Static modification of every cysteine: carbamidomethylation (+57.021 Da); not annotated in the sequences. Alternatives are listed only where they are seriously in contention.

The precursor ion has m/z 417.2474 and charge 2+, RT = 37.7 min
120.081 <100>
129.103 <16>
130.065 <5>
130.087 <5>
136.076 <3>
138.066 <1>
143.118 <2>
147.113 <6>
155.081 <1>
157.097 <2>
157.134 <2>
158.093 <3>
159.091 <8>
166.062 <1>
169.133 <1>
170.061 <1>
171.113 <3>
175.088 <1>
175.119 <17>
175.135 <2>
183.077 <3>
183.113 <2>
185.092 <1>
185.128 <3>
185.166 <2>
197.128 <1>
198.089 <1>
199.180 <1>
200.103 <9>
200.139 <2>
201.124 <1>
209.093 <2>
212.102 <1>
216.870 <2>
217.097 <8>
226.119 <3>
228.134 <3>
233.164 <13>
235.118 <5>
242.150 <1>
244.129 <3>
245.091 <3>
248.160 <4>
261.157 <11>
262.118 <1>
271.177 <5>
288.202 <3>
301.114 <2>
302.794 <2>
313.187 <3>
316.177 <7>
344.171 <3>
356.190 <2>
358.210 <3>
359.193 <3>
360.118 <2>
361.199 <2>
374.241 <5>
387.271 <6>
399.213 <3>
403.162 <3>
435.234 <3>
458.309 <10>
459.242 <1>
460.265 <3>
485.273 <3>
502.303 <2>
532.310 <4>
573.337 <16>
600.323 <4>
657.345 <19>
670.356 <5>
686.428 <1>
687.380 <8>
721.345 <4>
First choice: FLAQLNK 0.98
PTMs: none
Elemental formula: C39H64N10O10
Theoretical neutral mass: 832.4807 Da
Precursor mass error: -0.5 ppm
Share of listed intensity explained: 54%
Bond coverage: 6 of 6
Source protein: Protease 3 (ptrA, B4F2F8)
Position in protein: 894-900
Measured neutral mass: 832.480 Da
Fragment annotation:
120.081 → Imm-F
129.103 → y1-H2O
130.087 → y1-NH3
147.113 → y1
157.134 → internal-LA-CO
185.128 → internal-LA
200.103 → internal-AQ
200.139 → internal-LN-CO
228.134 → internal-LN
233.164 → a2
242.150 → internal-QL
244.129 → y2-NH3
261.157 → b2
313.187 → internal-LAQ
374.241 → y3
460.265 → b4
485.273 → y4-NH3
502.303 → y4
573.337 → b5
670.356 → b6-NH3
686.428 → y6
687.380 → b6

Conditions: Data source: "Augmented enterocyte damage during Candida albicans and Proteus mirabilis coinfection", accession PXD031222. The study covers Candida albicans and Proteus mirabilis HI4320. Experimental condition: strain: HI4320; medium: KBM cell culture medium; treatment: none (unconditioned medium); time: 5 h. Digestion was done with trypsin. Spectra were acquired on Q Exactive HF.